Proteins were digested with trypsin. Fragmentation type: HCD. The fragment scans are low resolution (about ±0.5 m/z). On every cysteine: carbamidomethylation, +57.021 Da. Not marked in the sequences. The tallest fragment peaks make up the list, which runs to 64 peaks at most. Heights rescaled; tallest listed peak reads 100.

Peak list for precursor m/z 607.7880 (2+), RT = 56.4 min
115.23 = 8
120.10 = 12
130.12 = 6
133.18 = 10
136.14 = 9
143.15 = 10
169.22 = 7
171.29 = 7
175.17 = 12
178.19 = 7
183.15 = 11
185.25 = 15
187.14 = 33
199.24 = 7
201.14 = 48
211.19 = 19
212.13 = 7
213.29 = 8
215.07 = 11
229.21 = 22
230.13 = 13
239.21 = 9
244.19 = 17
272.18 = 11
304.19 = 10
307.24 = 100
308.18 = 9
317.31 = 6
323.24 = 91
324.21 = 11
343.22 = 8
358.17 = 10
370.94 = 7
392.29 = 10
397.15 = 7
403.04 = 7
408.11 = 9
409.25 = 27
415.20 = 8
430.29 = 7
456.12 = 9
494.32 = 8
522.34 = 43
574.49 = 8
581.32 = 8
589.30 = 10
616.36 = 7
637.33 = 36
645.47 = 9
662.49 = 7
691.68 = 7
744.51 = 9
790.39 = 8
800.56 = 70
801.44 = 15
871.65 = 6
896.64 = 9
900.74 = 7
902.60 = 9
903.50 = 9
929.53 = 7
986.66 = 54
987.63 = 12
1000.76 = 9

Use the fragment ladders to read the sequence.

Since the precursor at m/z 607.7880 has charge 2+, its neutral mass is 1213.561 Da.

y-ion ladder, read starting at the C-terminus, from H2O plus a proton (19.018):
y1 175.17: +156.15 = R
y3 409.25: +234.08 = possibly A + Y, or F + S, or H + P, or M(+15.99) + S
y4 522.34: +113.09 = L/I
y5 637.33: +114.99 = D
y6 800.56: +163.23 = Y
y7 929.53: +128.97 = E
y8 986.66: +57.13 = G
Gap from the last y ion to MH+: 227.91 = possibly D + L/I, or E + V, or M + P, or N + N

For the b series, read from the N-terminus and start from a proton (1.007):
b2 229.21: +228.20 = possibly D + L/I, or E + V, or M + P, or N + N
b? 415.20: +185.99 = possibly W, or A + D, or E + G, or S + V

These steps get as far as <228.20>GEYDL<234.08>R, leaving the gaps open. Any L could be I.

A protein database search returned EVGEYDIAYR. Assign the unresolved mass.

EV accounts for the 228.20 gap (calc. 228.111).
AY accounts for the 234.08 gap (calc. 234.100).
The peptide's calculated mass is 1213.562 Da.

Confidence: very strong, 99%
Ions assigned: 800.56 y6, 986.66 y8, 201.14 a2, 522.34 y4, 637.33 y5, 409.25 y3, 229.21 b2, 211.19 b2-18, 801.44 y6 iso1, 987.63 y8 iso1, 175.17 y1, 136.14 Imm-Y, 415.20 b4, 397.15 b4-18, 929.53 y7